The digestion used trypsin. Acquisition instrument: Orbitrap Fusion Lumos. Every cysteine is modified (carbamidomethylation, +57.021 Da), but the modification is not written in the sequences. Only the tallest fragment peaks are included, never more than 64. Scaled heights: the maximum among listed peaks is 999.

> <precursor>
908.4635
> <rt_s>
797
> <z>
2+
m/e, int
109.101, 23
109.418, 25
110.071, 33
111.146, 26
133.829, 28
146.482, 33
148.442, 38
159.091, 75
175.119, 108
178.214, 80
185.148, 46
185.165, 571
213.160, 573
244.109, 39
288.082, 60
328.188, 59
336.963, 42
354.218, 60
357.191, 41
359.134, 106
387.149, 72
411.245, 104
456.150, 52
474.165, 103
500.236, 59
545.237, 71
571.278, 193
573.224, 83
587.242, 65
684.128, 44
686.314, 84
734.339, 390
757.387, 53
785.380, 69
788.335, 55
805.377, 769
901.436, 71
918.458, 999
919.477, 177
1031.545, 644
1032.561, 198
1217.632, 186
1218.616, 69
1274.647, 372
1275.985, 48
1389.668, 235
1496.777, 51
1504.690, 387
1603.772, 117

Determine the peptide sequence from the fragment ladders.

The precursor ion at m/z 908.4635 carries charge 2+, so its neutral mass is 1814.912 Da.

y fragments, read from the C-terminus, starting with one water and one proton (19.018):
y1 175.119: +156.101 = R
y3 411.245: +236.126 = tentatively H + V, order unknown
y4 571.278: +160.033 = C(+57.02)
y5 734.339: +163.061 = Y
y6 805.377: +71.038 = A
y7 918.458: +113.081 = L/I
y8 1031.545: +113.087 = L/I
y9 1217.632: +186.087 = W
y10 1274.647: +57.015 = G
y11 1389.668: +115.021 = D
y12 1504.690: +115.022 = D
y13 1603.772: +99.082 = V
From: last y ion; to: whole peptide (MH+); difference: 212.15 = tentatively L/I + V, order unknown

b series (read from the N-terminus; start 1.007, a proton):
b2 213.160: +212.153 = tentatively L/I + V, order unknown
b 785.380: +572.220 = an open gap

Reading, N- to C-terminus: <212.153>VDDGWLLAYC<236.126>R (unresolved stretches are given as masses). L is written for L/I.

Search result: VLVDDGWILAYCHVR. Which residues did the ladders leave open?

212.153 = VL (calculated 212.152)
236.126 = HV (calculated 236.127)
Whole peptide: calculated 1814.914 Da, measured 1814.912.

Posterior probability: 99%
Labelled peaks: 110.071 -> H immonium, 159.091 -> W immonium, 175.119 -> y1+, 185.165 -> a2+, 213.160 -> b2+, 244.109 -> int. GW, 288.082 -> int. DDG, 328.188 -> int. LVD, 357.191 -> int. GWI, 359.134 -> int. DGW, 387.149 -> int. VDDG, 411.245 -> y3+, 474.165 -> int. DDGW, 571.278 -> y4+, 734.339 -> y5+, 757.387 -> a7+, 785.380 -> b7+, 805.377 -> y6+, 901.436 -> y7-NH3+, 918.458 -> y7+, 1031.545 -> y8+, 1217.632 -> y9+, 1274.647 -> y10+, 1389.668 -> y11+, 1504.690 -> y12+, 1603.772 -> y13+